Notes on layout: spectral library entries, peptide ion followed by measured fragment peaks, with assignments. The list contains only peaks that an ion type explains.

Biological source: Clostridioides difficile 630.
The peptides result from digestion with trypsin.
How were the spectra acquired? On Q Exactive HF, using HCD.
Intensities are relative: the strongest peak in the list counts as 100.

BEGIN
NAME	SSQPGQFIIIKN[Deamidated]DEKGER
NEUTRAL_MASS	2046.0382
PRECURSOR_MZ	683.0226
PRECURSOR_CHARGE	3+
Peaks
101.071, 100 "imm. Q"
102.055, 8 "imm. E"
120.081, 16 "imm. F"
147.077, 15 "a2"
157.061, 20 "b2-18"
175.072, 13 "b2"
175.119, 19 "y1"
186.088, 9 "internal-GQ"
283.140, 47 "internal-QPG"
285.119, 16 "b3-18"
333.156, 9 "internal-GQF"
361.183, 10 "y3"
430.209, 39 "internal-PGQF"
488.740, 12 "y8^2"
543.295, 28 "internal-PGQFI"
545.282, 9 "y9^2"
618.322, 24 "y5"
656.379, 23 "internal-PGQFII"
658.370, 9 "y11^2"
731.903, 9 "y12^2"
732.404, 13 "y12^2 13C"
733.348, 39 "y6"
824.444, 15 "y14^2"
848.374, 58 "y7"
872.459, 13 "b16^2"
872.967, 97 "y15^2"
928.486, 12 "y16-17^2"
976.467, 45 "y8"
1089.556, 46 "y9"
1202.640, 42 "y10"
END
Conf.: 99%

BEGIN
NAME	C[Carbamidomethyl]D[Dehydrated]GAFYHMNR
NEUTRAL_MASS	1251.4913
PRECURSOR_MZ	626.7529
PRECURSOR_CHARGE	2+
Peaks
110.072, 11 "imm. H"
112.087, 3 "imm. R-17"
120.081, 16 "imm. F"
136.076, 9 "imm. Y"
158.092, 3 "y1-17"
175.119, 19 "y1"
258.054, 40 "b2"
269.106, 4 "internal-HM"
272.135, 5 "y2-17"
273.134, 3 "internal-YH-28"
287.082, 2 "a3"
289.162, 13 "y2"
301.128, 6 "internal-YH"
315.076, 100 "b3"
358.117, 8 "a4"
360.665, 8 "y5^2"
368.103, 2 "b4-18"
386.113, 59 "b4"
403.176, 4 "y3-17"
420.202, 32 "y3"
432.172, 2 "internal-YHM"
434.201, 6 "y6^2"
448.197, 4 "internal-FYH"
469.720, 3 "y7^2"
498.229, 2 "y8^2"
533.180, 9 "b5"
540.235, 6 "y4-17"
557.262, 57 "y4"
618.242, 2 "parent-17^2"
703.297, 4 "y5-17"
720.325, 49 "y5"
805.314, 2 "a7"
833.303, 4 "b7"
850.365, 4 "y6-17"
867.392, 35 "y6"
938.429, 9 "y7"
995.452, 12 "y8"
END
Conf.: 90%